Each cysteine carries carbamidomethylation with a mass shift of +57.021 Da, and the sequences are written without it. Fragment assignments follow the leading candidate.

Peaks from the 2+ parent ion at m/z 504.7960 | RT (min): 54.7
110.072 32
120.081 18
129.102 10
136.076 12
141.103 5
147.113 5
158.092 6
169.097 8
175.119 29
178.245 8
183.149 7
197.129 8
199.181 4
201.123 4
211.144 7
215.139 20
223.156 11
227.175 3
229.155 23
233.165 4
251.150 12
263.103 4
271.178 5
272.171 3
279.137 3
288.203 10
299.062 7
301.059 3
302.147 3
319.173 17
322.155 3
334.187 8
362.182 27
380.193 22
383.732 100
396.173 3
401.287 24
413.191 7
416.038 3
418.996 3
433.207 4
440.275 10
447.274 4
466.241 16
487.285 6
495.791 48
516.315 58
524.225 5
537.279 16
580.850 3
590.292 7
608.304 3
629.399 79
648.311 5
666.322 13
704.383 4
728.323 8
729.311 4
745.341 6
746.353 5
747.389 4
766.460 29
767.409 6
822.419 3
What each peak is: 175.119 = y1, 288.203 = y2, 401.287 = y3, 516.315 = y4, 629.399 = y5, 766.460 = y6, 383.732 = y6²⁺, 440.275 = y7²⁺, 380.193 = b3, 608.304 = b5, 158.092 = y1-NH3, 271.178 = y2-NH3, 362.182 = b3-H2O, 590.292 = b5-H2O, 215.139 = a2, 495.791 = p-H2O²⁺, 199.181 = int IL-CO, 223.156 = int LH-CO, 227.175 = int IL, 251.150 = int LH, 110.072 = H immonium
Peptide matches:
- ELHIDILR	confident, 99%
Chemical formula: C45H77N13O13
Explained intensity: 64%
Bond coverage: 7 of 7
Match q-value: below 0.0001
Observed mass: 1007.577 Da
Order taken from the database: none
Further peaks fit a co-eluting peptide: QFHQFGVEAFGSR (3+), giving 319.173 = y3, 413.191 = b3, 466.241 = y4, 537.279 = y5, 666.322 = y6, 745.341 = b6

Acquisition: The sample comes from Moorella thermoacetica ATCC 39073. Sample conditions: strain: ATCC 39073. Cleavage enzyme: trypsin. Mass spectrometer: Orbitrap Fusion Lumos. Fragmentation method: HCD.